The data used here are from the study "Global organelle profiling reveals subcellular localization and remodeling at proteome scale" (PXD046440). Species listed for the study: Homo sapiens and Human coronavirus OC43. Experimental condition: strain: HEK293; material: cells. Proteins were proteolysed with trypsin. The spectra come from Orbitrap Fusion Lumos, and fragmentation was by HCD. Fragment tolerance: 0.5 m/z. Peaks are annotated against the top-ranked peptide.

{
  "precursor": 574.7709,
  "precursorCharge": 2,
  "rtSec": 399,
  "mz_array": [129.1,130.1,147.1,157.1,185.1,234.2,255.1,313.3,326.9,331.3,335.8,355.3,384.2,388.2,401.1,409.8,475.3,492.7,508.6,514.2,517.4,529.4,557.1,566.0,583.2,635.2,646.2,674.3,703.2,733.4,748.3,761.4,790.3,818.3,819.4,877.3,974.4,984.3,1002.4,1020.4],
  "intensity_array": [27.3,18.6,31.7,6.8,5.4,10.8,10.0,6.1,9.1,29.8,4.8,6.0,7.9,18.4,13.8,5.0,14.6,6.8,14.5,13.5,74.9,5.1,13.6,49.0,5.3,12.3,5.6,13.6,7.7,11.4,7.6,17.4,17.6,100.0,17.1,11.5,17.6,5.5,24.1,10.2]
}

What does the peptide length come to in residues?
The peptide has 10 residues.

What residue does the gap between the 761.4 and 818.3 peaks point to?
Here the gap is 56.9, a match for glycine (G) with its residue mass of 57.0.

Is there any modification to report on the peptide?
Yes, this peptide carries carbamidomethylation on C5.

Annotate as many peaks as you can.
[(147.1, "y1"), (234.2, "y2"), (331.3, "y3"), (388.2, "y4"), (475.3, "y5"), (635.2, "y6"), (748.3, "y7"), (877.3, "y8"), (517.4, "y9 2+"), (401.1, "b3"), (514.2, "b4"), (674.3, "b5"), (761.4, "b6"), (818.3, "b7"), (409.8, "b7 2+"), (1002.4, "b9"), (129.1, "y1-H2O"), (313.3, "y3-H2O"), (255.1, "b2-NH3"), (384.2, "b3-NH3"), (984.3, "b9-H2O"), (646.2, "a5"), (790.3, "a7"), (974.4, "a9"), (566.0, "precursor-H2O 2+"), (819.4, "b7 13C")]

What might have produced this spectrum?
DRELC[Carbamidomethyl]SGPSK, probability 99%